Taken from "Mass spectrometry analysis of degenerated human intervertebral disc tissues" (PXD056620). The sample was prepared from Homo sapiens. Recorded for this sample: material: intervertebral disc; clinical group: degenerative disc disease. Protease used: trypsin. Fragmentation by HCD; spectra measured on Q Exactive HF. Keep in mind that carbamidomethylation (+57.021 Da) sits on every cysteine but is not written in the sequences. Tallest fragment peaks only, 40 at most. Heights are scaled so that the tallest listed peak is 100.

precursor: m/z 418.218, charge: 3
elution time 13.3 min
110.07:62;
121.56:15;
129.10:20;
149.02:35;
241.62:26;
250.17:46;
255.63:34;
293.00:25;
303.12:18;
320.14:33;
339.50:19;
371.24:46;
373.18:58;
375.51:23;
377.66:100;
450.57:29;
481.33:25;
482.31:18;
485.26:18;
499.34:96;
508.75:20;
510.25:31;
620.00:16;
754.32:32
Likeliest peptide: RTDHEDPRVK
ID confidence: 0.90
Modified residues: none | Elemental formula: C51H85N19O18 | Cleavages seen: 4 of 9 | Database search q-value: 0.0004 | From protein: Cartilage intermediate layer protein 1 (CILP, O75339) | Protein positions: 861-870 | Taxon: Homo sapiens | Neutral mass: 1251.632 Da
Peak assignments:
377.66	b(6)^2
499.34	y(4)
110.07	imm H
373.18	b(3)
250.17	y(4)^2
255.63	b(4)^2
320.14	b(5)^2
754.32	b(6)
510.25	b(4)
481.33	y(4)-H2O
129.10	y(1)-H2O
482.31	y(4)-NH3